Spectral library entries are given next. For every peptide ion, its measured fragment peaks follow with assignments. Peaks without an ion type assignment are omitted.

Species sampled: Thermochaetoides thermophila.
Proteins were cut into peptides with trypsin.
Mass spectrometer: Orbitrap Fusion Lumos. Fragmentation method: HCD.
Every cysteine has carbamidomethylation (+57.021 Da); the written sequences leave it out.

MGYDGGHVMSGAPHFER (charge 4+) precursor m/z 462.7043
<peaks>
(685.340 100) "y5"
(193.097 98) "GY-CO internal"
(343.174 88) "y5 2+"
(900.432 64) "y8"
(451.229 59) "y3"
(1031.472 58) "y9"
(588.289 49) "y4"
(294.648 40) "y4 2+"
(499.562 36) "y14 3+"
(367.136 33) "DGGH internal"
(748.839 31) "y14 2+"
(813.403 26) "y7"
(1130.540 23) "y10"
(572.923 23) "y16 3+"
(252.109 22) "GGH internal"
(235.119 21) "PH internal"
(516.240 17) "y9 2+"
(189.069 17) "b2"
(221.092 17) "GY internal"
(450.719 16) "y8 2+"
(691.325 15) "y13 2+"
(553.916 15) "y15 3+"
(304.162 12) "y2"
(423.204 11) "y11 3+"
(351.178 9) "GGHV internal"
(756.371 9) "y6"
(565.776 8) "y10 2+"
</peaks>
Match confidence: firm

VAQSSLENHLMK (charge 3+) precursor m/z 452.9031
<peaks>
(1058.529 100) "y9"
(771.382 84) "y6"
(585.288 78) "y10-NH3 2+"
(278.153 53) "y2"
(200.103 53) "AQ internal"
(584.793 52) "y10-H2O 2+"
(642.339 52) "y5"
(971.497 52) "y8"
(884.464 37) "y7"
(529.769 30) "y9 2+"
(442.737 28) "y7 2+"
(528.297 25) "y4"
(391.238 25) "y3"
(486.253 21) "y8 2+"
(753.374 16) "y6-H2O"
(494.236 16) "LENH internal"
(216.098 15) "QS internal"
(629.316 13) "y11 2+"
(1041.508 12) "y9-NH3"
(381.152 12) "ENH internal"
(198.087 11) "QS-H2O internal"
(365.193 11) "NHL internal"
(188.103 10) "QS-CO internal"
(287.135 10) "AQS internal"
(1040.513 10) "y9-H2O"
(252.109 10) "NH internal"
(377.190 9) "y6-H2O 2+"
(386.196 9) "y6 2+"
(251.150 9) "HL internal"
(201.123 8) "SL internal"
(520.761 8) "y9-H2O 2+"
(299.172 7) "b3"
(243.134 7) "LE internal"
(593.797 6) "y10 2+"
</peaks>
Match confidence: firm

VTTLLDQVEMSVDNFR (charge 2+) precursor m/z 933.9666
<peaks>
(1339.594 100) "y11"
(997.438 72) "y8"
(1452.680 56) "y12"
(284.160 46) "b3-H2O"
(868.395 42) "y7"
(1096.509 41) "y9"
(397.245 29) "b4-H2O"
(737.355 27) "y6"
(1224.566 24) "y10"
(1207.537 21) "y10-NH3"
(322.188 18) "y2"
</peaks>
Match confidence: firm

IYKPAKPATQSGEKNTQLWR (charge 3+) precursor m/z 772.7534
<peaks>
(956.505 100) "y17 2+"
(808.413 63) "y14 2+"
(1615.816 30) "y14"
(249.160 28) "a2"
(292.166 22) "YK internal"
(680.704 19) "y18 3+"
(297.192 19) "KPA internal"
(1218.622 17) "y10"
(872.460 17) "y15 2+"
(947.997 14) "y17-NH3 2+"
(817.431 13) "y6"
(1020.553 11) "y18 2+"
(1131.590 11) "y9"
(799.906 10) "y14-NH3 2+"
(638.006 9) "y17 3+"
(945.526 9) "y7"
(907.978 8) "y16 2+"
(277.155 8) "b2"
(200.139 8) "AK internal"
(1346.679 8) "y11"
(947.502 7) "y17-H2O 2+"
(703.388 6) "y5"
(1447.727 6) "y12"
(724.368 5) "y12 2+"
(361.199 4) "y2"
(425.287 4) "KPAK internal"
(474.282 4) "y3"
(1074.569 4) "y8"
(1518.763 4) "y13"
(863.953 3) "y15-NH3 2+"
(602.342 3) "y4"
(760.389 3) "y13 2+ isotope"
(1598.796 3) "y14-NH3"
(609.815 3) "y10 2+"
(735.059 2) "y19 3+"
(759.887 2) "y13 2+"
(473.266 2) "y7 2+"
(767.082 2) "prec-NH3 3+"
(863.456 2) "y15-H2O 2+"
(398.204 2) "PATQ internal"
(1011.543 2) "y18-H2O 2+"
(1597.806 2) "y14-H2O"
(270.145 2) "PAT internal"
(665.335 2) "y11-NH3 2+"
(1102.085 2) "y19 2+"
(405.249 2) "b3"
(1329.660 2) "y11-NH3"
(502.302 2) "b4"
(465.283 2) "PAKPA internal"
(226.155 1) "KP internal"
(566.333 1) "PAKPAT internal"
</peaks>
Match confidence: firm

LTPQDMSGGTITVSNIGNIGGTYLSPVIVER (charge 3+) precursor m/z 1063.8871
<peaks>
(1290.703 100) "y12"
(799.466 55) "y7"
(912.550 44) "y8"
(712.435 38) "y6"
(1075.614 30) "y9"
(1233.682 26) "y11"
(1574.850 22) "y15"
(341.145 21) "PQD internal"
(970.429 16) "b10-H2O"
(1272.691 15) "y12-H2O"
(403.230 13) "y3"
(226.118 13) "PQ internal"
(887.393 11) "b9"
(1176.658 10) "y10"
(304.161 9) "y2"
(1404.793 9) "y13 isotope"
(516.314 9) "y4"
(988.441 9) "b10"
(285.156 8) "NIG internal"
(869.382 8) "b9-H2O"
(1083.510 8) "b11-H2O"
(472.185 8) "PQDM internal"
(1403.784 8) "y13"
(215.138 6) "b2"
(200.139 5) "NI-CO internal"
(202.082 5) "SN internal"
(1557.824 5) "y15-NH3"
(686.317 5) "b6"
(228.134 4) "NI internal"
(201.123 4) "TV internal"
(187.144 4) "a2"
(559.219 4) "PQDMS internal"
(1517.823 4) "y14"
(537.266 4) "b5-H2O"
(1184.562 4) "b12-H2O"
(1101.525 3) "b11"
(668.306 3) "b6-H2O"
(197.128 3) "b2-H2O"
(755.340 3) "b7-H2O"
(1283.631 3) "b13-H2O"
</peaks>
Match confidence: firm